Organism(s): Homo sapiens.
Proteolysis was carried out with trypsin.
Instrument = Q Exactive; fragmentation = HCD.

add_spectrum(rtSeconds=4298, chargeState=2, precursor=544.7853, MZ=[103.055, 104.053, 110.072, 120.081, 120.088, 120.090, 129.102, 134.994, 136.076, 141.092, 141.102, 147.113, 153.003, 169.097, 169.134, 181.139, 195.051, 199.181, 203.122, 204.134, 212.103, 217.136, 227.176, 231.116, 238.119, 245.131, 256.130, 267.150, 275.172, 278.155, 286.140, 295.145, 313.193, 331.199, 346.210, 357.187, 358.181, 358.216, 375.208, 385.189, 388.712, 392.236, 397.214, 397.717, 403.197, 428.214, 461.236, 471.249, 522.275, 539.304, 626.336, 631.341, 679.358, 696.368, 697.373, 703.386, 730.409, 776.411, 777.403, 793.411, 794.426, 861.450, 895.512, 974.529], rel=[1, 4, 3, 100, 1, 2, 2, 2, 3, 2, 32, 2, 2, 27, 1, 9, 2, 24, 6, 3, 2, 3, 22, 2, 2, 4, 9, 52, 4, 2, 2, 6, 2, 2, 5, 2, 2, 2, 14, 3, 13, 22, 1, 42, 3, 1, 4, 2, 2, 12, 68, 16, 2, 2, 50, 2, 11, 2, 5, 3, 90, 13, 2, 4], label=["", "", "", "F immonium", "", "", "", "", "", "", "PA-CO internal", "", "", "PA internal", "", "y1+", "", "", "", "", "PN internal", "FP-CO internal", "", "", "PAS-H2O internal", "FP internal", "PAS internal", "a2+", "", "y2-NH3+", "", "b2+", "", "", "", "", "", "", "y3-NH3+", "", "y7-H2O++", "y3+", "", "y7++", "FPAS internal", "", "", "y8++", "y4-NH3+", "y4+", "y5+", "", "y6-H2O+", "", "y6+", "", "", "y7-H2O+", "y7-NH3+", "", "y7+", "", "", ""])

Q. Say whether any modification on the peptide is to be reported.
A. Yes, the peptide carries a heavy SILAC label on R9.

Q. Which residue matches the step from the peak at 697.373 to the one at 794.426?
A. The difference is 97.053, which corresponds to proline (P), residue mass 97.053.

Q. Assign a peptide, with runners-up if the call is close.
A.
* FFPASFPNR(+6.02)	almost certain, 99%